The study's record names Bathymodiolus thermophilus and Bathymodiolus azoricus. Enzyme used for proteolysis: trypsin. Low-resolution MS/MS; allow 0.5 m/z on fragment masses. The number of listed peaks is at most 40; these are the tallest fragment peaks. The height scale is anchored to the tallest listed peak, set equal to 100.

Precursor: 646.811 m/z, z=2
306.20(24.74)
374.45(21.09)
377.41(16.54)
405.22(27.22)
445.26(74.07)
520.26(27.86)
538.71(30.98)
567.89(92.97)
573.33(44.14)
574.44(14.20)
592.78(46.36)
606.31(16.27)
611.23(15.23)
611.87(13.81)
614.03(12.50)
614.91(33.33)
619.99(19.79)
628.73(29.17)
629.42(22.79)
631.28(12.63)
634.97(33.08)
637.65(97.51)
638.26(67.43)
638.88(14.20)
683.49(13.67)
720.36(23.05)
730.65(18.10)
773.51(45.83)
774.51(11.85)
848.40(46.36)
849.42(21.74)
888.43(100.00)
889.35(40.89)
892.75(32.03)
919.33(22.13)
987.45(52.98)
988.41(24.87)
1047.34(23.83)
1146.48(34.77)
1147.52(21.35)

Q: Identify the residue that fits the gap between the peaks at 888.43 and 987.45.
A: A difference of 99.02 is observed; it matches valine (V), residue mass 99.07.

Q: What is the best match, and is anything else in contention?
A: ASM[Oxidation]VDEAQAQVK, 99%

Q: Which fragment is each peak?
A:
| m/z | ion |
|---|---|
| 888.43 | y8 |
| 637.65 | precursor-H2O++ |
| 567.89 | y10++ |
| 445.26 | y4 |
| 987.45 | y9 |
| 848.40 | b8 |
| 773.51 | y7 |
| 573.33 | y5 |
| 889.35 | y8 isotope |
| 1146.48 | b11 |
| 520.26 | b5 |
| 405.22 | b4 |
| 988.41 | y9 isotope |
| 306.20 | b3 |
| 1047.34 | b10 |
| 720.36 | b7 |
| 919.33 | b9 |
| 849.42 | b8 isotope |
| 1147.52 | b11 isotope |
| 374.45 | y3 |
| 611.23 | y11++ |
| 574.44 | y5 isotope |
| 631.28 | b6-H2O |
| 774.51 | y7 isotope |

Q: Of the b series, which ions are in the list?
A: b3, b4, b5, b7, b8, b9, b10 and b11.